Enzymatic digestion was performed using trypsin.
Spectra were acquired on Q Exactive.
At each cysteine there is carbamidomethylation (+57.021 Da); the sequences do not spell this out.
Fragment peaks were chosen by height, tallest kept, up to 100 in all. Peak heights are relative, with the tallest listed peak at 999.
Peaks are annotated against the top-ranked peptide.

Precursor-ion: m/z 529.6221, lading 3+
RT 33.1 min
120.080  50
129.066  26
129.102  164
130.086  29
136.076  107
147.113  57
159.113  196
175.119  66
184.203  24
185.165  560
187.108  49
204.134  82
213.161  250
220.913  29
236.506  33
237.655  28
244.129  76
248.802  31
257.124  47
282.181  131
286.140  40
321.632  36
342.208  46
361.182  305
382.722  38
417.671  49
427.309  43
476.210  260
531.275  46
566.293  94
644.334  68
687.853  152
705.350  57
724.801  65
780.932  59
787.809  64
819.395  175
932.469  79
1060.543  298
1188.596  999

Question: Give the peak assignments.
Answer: y(1) = 175.119 | y(3) = 361.182 | y(4) = 476.210 | y(6) = 705.350 | y(7) = 819.395 | y(8) = 932.469 | y(10) = 1060.543 | y(11)^2+ = 566.293 | y(12) = 1188.596 | y(13)^2+ = 644.334 | y(14)^2+ = 687.853 | b(2) = 213.161 | b(3)-H2O = 282.181 | a(2) = 185.165 | internal GA = 129.066 | internal SV-CO = 159.113 | internal SV = 187.108 | internal KN[Deamidated] = 244.129 | internal GAGA = 257.124

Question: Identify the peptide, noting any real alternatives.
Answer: VLSVGAGAINTKN[Deamidated]GER
Chance of being right: 99%

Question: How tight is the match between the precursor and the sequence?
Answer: m/z calculated: 529.6214. Resulting error: +1.3 ppm.

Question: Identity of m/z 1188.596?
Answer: The ion at m/z 1188.596 is y(12), corresponding to the last 12 residues (GAGAINTKNGER), charge 1+.